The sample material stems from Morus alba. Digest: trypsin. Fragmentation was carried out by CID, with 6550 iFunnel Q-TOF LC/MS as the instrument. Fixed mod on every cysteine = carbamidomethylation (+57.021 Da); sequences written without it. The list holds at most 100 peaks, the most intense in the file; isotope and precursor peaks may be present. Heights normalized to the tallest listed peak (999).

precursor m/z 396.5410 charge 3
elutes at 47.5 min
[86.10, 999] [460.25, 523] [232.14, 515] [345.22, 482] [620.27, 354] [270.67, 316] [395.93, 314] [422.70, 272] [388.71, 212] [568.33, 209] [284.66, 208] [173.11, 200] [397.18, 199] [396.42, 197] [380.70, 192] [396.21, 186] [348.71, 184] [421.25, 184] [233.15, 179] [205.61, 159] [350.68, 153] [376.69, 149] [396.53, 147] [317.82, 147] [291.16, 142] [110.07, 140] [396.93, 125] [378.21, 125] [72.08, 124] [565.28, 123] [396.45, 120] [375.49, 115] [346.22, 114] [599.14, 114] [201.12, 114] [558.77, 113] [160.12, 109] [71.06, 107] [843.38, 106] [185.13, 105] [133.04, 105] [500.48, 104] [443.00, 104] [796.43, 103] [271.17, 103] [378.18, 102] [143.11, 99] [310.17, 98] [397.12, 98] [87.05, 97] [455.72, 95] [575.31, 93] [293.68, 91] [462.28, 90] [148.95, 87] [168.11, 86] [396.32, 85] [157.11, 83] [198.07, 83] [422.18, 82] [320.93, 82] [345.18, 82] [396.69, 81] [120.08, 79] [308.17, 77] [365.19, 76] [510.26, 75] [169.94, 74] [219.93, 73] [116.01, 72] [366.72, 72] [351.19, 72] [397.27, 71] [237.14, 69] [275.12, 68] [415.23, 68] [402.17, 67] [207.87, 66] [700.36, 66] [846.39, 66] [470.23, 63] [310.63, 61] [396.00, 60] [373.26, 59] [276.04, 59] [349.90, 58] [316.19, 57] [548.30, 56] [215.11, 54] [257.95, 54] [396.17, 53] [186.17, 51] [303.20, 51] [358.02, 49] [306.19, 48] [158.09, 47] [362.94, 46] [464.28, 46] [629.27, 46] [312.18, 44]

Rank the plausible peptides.
1) AVHLFCDIGR - firm

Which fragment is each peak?
Imm-V (72.08), Imm-L/I (86.10), Imm-H (110.07), Imm-F (120.08), Imm-C(cam) (133.04), a(2)+ (143.11), y(1)-H2O+ (157.11), y(1)-NH3+ (158.09), y(3)++ (173.11), y(2)+ (232.14), b(5)++ (284.66), b(3)+ (308.17), y(3)+ (345.22), precursor+++ (396.53), b(4)+ (421.25), b(7)++ (422.18), y(4)+ (460.25), y(9)++ (558.77), b(5)+ (568.33), y(5)+ (620.27), b(7)+ (843.38)